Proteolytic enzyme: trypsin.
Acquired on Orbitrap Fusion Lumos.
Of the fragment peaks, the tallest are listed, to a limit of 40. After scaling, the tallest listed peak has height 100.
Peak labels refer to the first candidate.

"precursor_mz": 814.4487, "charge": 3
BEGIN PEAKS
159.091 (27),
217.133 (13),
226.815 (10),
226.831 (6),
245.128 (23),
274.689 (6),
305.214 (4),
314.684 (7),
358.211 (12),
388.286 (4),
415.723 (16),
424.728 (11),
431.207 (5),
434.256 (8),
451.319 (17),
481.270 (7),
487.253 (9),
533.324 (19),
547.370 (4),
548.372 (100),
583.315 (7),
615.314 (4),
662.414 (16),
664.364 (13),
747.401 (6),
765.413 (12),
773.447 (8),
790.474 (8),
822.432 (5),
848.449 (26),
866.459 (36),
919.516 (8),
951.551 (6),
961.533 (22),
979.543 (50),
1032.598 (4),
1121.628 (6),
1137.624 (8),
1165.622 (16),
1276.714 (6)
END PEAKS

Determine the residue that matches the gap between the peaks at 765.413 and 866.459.
The spacing comes out at 101.046. That corresponds to threonine (T), residue mass 101.048.

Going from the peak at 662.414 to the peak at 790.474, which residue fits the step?
The residue matching the gap of 128.060 is glutamine (Q), residue mass 128.059.

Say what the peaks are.
mz,ion
159.091,immonium W
217.133,PF-CO internal
245.128,PF internal
274.689,y2++
305.214,whole tag
358.211,PFL internal
431.207,WPF internal
434.256,b1
451.319,y1
487.253,PFLE internal
533.324,b2
548.372,y2
615.314,PFLEQ internal
662.414,y3
664.364,b3
747.401,b4-H2O
765.413,b4
773.447,y4-NH3
790.474,y4
848.449,b5-H2O
866.459,b5
919.516,y5
951.551,a6
961.533,b6-H2O
979.543,b6
1032.598,y6
1137.624,a7
1165.622,b7
1276.714,y8

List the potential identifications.
[TMTpro]-EVMTTLWPFLEQNPK[TMTpro]
Match confidence: 0.99
Alternatives: none

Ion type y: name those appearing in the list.
y1, y2, y3, y4, y5, y6 and y8.

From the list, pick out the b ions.
b1, b2, b3, b4, b5, b6 and b7.